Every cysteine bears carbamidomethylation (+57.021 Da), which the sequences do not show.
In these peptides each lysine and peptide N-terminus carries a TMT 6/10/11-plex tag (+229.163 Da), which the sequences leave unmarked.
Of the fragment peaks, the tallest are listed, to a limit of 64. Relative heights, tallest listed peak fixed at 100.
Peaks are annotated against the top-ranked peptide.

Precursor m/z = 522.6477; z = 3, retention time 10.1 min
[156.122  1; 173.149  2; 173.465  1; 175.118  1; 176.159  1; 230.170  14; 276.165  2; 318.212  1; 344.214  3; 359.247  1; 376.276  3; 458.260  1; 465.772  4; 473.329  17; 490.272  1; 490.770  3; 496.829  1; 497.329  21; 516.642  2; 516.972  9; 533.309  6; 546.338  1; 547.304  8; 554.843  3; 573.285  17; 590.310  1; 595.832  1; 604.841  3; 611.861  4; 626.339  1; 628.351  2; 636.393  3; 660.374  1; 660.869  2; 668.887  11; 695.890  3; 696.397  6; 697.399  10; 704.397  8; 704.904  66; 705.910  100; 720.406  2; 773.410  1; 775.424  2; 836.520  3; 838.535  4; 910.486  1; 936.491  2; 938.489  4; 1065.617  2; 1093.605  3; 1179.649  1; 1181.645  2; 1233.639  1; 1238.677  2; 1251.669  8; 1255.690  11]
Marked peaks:
y1: 376.28
y2: 473.33
y3: 636.39
y4(2+): 497.33
y5(2+): 554.84
y6(2+): 611.86
b1: 344.21
b2: 458.26
b3: 573.29
b4(2+): 465.77
b5: 1093.61
b5(2+): 547.30
b6(2+): 595.83
y1-17: 359.25
a5: 1065.62
prec-18(3+): 516.64
prec-17(3+): 516.97
tag ion: 230.17
Proposed peptides:
1. NNDKYPK: high
PTMs: only the fixed ones
Chemical formula: C62[13C]12H119N14[15N]3O19
Theoretical neutral mass: 1564.9182 Da
Bond coverage: 6 of 6
Neutral mass: 1564.921 Da

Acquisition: Species: Chlamydomonas reinhardtii. Conditions of this sample: material: extracellular vesicles from culture medium. Cleavage enzyme: trypsin. Acquisition details: instrument Orbitrap Fusion, fragmentation HCD.